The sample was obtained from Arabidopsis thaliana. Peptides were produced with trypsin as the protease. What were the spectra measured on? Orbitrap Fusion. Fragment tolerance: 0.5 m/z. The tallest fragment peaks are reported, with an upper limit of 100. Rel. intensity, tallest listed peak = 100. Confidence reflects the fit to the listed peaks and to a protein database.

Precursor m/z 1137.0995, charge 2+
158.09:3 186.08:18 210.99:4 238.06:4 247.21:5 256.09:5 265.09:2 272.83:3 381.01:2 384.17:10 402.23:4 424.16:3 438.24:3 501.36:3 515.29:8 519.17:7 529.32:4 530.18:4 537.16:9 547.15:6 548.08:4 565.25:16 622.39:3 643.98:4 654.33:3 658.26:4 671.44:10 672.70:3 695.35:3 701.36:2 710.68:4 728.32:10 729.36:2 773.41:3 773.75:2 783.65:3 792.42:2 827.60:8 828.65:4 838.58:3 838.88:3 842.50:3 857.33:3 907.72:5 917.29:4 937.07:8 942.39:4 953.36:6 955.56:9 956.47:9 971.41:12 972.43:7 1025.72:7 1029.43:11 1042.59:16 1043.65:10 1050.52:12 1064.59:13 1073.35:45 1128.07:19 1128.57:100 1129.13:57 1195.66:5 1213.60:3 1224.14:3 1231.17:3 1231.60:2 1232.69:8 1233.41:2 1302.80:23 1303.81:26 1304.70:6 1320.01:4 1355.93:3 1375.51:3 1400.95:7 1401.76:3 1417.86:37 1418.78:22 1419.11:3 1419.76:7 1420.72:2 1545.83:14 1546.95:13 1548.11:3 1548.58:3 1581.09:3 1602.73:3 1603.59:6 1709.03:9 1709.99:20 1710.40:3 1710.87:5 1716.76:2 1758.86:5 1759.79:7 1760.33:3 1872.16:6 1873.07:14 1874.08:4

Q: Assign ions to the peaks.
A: 515.29 = y5+ | 671.44 = y6+ +R | 827.60 = y8+ +GV | 955.56 = y9+ +Q | 1042.59 = y10+ +S | 1302.80 = y12+ +FL | 1417.86 = y13+ +D | 1545.83 = y14+ +K | 773.41 = y14++ | 1709.03 = y15+ +Y | 1029.43 = y18++ +GKY | 402.23 = b4+ | 565.25 = b5+ +Y | 728.32 = b6+ +Y | 971.41 = b8+ +KD | 1231.60 = b10+ +FL | 1602.73 = b14+ | 1758.86 = b15+ +R | 654.33 = y6-NH3+ | 256.09 = b3-H2O+ | 384.17 = b4-H2O+ | 547.15 = b5-H2O+ | 953.36 = b8-H2O+ | 1213.60 = b10-H2O+ | 537.16 = a5+ | 1128.57 = precursor-H2O++ | 729.36 = b6+ M+1 | 828.65 = y8+ M+1 | 972.43 = b8+ M+1 | 1043.65 = y10+ M+1 | 1418.78 = y13+ M+1 | 1546.95 = y14+ M+1

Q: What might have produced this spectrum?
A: ESGKYYKDFLSQGVRPSALK
Confidence: confident, 99%